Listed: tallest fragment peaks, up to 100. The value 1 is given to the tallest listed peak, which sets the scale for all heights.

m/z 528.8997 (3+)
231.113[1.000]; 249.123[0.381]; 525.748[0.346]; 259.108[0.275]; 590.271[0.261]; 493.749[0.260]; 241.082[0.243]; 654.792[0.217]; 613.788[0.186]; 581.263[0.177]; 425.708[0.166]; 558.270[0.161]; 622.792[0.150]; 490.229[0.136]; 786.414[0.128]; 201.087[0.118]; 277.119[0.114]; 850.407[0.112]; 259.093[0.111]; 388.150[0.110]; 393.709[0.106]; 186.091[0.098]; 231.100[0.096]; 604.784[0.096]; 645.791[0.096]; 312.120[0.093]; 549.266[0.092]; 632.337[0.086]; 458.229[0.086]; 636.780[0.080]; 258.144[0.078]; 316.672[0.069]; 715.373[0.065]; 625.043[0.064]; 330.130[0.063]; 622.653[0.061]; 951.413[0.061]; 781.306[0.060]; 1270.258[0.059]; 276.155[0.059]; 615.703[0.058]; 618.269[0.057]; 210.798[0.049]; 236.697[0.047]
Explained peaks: {"276.155": "y2 +EK", "632.337": "y5 +REA", "316.672": "y5++", "850.407": "y7 +AM[Oxidation]", "425.708": "y7++", "490.229": "y8++ +E", "525.748": "y9++ +A", "590.271": "y10++ +E", "654.792": "y11++ +E", "277.119": "b2 +EF", "258.144": "y2-H2O", "458.229": "y4-H2O", "715.373": "y6-CH4SO", "786.414": "y7-CH4SO", "393.709": "y7-CH4SO++", "493.749": "y9-CH4SO++", "558.270": "y10-CH4SO++", "581.263": "y10-H2O++", "622.792": "y11-CH4SO++", "645.791": "y11-H2O++", "259.108": "b2-H2O", "388.150": "b3-H2O", "249.123": "a2", "201.087": "internal EA", "231.100": "internal EE-CO", "241.082": "internal EE-H2O", "259.093": "internal EE", "312.120": "internal EEA-H2O", "330.130": "internal EEA"}
Possible identities:
  EFEEAEAM[Oxidation]REAEK (99%)
Matched intensity: 68%; Bond coverage: 7 of 12; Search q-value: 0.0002; Protein match: Translation initiation factor IF-2 (infB, Q8KFT1); Position in protein: 318-330; Species: Chlorobaculum tepidum

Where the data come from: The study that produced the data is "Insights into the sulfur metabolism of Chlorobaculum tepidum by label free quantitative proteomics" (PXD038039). Source organism: Chlorobaculum tepidum TLS. Sample conditions: material: extracellular sulfur globules; time: 40 hours post incubation. Proteins were digested with trypsin. Spectra were acquired by HCD fragmentation.